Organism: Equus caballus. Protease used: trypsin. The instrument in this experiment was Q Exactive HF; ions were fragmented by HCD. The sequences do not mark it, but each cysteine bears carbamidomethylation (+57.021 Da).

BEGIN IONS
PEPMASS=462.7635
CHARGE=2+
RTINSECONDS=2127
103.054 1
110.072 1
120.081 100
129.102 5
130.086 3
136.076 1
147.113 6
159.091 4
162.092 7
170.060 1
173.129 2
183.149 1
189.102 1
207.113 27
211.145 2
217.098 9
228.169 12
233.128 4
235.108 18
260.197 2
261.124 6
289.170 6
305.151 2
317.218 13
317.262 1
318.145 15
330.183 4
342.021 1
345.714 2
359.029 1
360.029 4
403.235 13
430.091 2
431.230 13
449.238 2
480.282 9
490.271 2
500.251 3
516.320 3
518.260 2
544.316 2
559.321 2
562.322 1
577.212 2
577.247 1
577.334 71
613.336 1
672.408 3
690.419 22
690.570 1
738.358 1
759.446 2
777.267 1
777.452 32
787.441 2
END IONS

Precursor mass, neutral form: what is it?
923.512 Da = 2 × (m/z − 1.00728).

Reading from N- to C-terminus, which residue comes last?
K, that is, lysine.

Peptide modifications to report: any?
Nope.

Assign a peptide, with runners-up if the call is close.
1. FSLPYGIK (confidence 0.99)

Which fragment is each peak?
147.113 y1+ +K, 260.197 y2+ +I, 317.218 y3+ +G, 480.282 y4+ +Y, 577.334 y5+ +P, 289.170 y5++, 690.419 y6+ +L, 345.714 y6++, 777.452 y7+ +S, 235.108 b2+ +FS, 129.102 y1-H2O+, 130.086 y1-NH3+, 759.446 y7-H2O+, 217.098 b2-H2O+, 330.183 b3-H2O+, 207.113 a2+, 183.149 int LP-CO, 211.145 int LP, 233.128 int PY-CO, 261.124 int PY, 318.145 int PYG, 431.230 int LPYG, 120.081 Imm-F, 136.076 Imm-Y